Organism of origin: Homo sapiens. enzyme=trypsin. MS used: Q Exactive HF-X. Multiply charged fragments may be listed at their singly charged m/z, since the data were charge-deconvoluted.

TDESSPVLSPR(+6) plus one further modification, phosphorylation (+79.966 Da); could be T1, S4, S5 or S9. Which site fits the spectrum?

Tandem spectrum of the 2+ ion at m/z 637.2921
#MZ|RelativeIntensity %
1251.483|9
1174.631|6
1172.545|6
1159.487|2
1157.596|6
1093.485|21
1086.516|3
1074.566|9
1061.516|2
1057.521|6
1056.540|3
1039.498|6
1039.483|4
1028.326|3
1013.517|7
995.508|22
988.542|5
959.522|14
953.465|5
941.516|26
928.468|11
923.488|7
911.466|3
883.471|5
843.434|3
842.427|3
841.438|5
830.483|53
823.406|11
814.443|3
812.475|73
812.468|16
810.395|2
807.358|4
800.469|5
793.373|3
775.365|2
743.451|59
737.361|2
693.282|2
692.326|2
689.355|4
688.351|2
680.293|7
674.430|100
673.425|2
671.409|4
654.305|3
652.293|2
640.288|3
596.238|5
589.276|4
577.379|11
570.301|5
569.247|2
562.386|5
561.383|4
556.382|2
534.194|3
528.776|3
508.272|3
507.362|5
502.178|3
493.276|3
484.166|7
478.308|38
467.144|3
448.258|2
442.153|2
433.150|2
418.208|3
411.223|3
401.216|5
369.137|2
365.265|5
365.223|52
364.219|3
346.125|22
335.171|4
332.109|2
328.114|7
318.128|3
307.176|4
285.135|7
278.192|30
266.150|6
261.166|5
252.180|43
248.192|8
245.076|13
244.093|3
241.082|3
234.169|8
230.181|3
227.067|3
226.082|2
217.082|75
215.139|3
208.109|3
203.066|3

The modification lies on S5, hence TDESS(ph)PVLSPR(+6). With the modification on S5 there is a fit to b4 at 433.150 and y7 at 841.438; with it on S4 there is not. The ions b2 at 217.082, b3 at 346.125 and y8 at 928.468 fit S5 and not T1. Ion evidence (y3 at 365.223, y4 at 478.308 and y6 at 674.430) fits S5, not S9.

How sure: 99%
What each peak is: b2 at 217.08; int(DE-H2O) at 227.07; int(DE) at 245.08; y2-NH3 at 261.17; y2 at 278.19; a3 at 318.13; b3-H2O at 328.11; int(DES) at 332.11; b3 at 346.13; y3 at 365.22; b4 at 433.15; y4 at 478.31; b5-H3PO4 at 502.18; y5 at 577.38; y6 at 674.43; y7-H3PO4 at 743.45; y7-H2O at 823.41; y8-H3PO4 at 830.48; y7 at 841.44; y8 at 928.47; y9-H3PO4 at 959.52; y9-H2O at 1039.50; y9 at 1057.52; y10-H3PO4 at 1074.57; y10 at 1172.55